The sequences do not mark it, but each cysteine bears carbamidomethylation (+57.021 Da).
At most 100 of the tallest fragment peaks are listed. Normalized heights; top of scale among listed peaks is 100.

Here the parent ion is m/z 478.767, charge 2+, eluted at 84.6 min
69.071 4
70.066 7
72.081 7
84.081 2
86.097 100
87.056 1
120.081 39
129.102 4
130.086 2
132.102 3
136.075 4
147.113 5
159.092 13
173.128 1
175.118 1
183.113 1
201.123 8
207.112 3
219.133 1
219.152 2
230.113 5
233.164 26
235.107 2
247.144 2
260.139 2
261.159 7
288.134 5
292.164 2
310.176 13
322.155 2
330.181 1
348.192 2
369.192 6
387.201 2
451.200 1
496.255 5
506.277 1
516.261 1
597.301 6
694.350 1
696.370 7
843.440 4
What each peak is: y(1) at 147.113 | y(2) at 310.176 | y(3) at 496.255 | y(4) at 597.301 | y(5) at 696.370 | y(6) at 843.440 | b(2) at 261.159 | y(1)-18 at 129.102 | y(1)-17 at 130.086 | y(2)-18 at 292.164 | a(2) at 233.164 | int(VT-28) at 173.128 | int(VT-18) at 183.113 | int(VT) at 201.123 | int(FV) at 247.144 | int(TW-28) at 260.139 | int(TW) at 288.134 | int(FVT-18) at 330.181 | int(FVT) at 348.192 | int(VTW-18) at 369.192 | int(VTW) at 387.201 | int(TWY) at 451.200 | Imm-V at 72.081 | Imm-K-17 at 84.081 | Imm-L/I at 86.097 | Imm-F at 120.081 | Imm-Y at 136.075 | Imm-W at 159.092
Leading candidate: IFVTWYK
Probability: 99%
PTMs: none
Bond coverage: 6 of 6
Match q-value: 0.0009
From protein: Titin isoform X4 (ttn.1, A0AC58GHI6)
Observed mass: 955.519 Da

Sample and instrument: The sample was obtained from Danio rerio. Recorded for this sample: material: whole larvae; time: 6 days post fertilization. Proteolysis was carried out with trypsin. Note that the instrument was Q Exactive.